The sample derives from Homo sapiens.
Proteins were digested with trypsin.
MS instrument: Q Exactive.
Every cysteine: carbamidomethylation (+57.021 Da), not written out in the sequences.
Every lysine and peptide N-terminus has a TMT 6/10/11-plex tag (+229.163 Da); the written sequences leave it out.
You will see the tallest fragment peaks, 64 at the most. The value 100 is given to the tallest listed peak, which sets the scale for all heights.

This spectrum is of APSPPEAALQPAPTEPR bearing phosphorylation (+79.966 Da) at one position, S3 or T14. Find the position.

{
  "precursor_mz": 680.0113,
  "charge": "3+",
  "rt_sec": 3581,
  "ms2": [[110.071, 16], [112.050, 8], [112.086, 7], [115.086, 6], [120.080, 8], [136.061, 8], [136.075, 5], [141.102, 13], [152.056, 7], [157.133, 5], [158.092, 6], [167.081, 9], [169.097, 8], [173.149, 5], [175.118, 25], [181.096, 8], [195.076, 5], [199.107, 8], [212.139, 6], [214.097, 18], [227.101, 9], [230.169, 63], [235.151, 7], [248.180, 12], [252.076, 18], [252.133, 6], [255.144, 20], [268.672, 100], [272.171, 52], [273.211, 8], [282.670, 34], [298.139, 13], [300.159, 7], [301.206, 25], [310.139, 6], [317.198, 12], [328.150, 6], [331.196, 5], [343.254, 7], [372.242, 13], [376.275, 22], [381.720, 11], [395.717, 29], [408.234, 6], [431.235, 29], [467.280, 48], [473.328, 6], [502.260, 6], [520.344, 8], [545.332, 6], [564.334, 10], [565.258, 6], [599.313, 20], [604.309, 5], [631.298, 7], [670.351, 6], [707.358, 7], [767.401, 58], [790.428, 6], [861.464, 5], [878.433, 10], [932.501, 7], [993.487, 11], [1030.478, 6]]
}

The site of modification is S3; the peptide is APS(ph)PPEAALQPAPTEPR. With the modification on S3 there is a fit to y(5)++ at 300.159, y(5) at 599.313 and y(7) at 767.401; with it on T14 there is not.

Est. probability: 99%
What each peak is: 175.118 (y(1)); 272.171 (y(2)); 502.260 (y(4)); 599.313 (y(5)); 300.159 (y(5)++); 670.351 (y(6)); 767.401 (y(7)); 301.206 (b(1)); 565.258 (b(3)); 1030.478 (b(8)); 158.092 (y(1)-NH3); 255.144 (y(2)-NH3); 878.433 (y(8)-NH3); 467.280 (b(3)-H3PO4); 564.334 (b(4)-H3PO4); 790.428 (b(6)-H3PO4); 861.464 (b(7)-H3PO4); 932.501 (b(8)-H3PO4); 273.211 (a(1)); 298.139 (internal-PEA); 310.139 (internal-PTE-H2O); 328.150 (internal-PTE); 112.086 (immonium R-NH3); 230.169 (whole tag)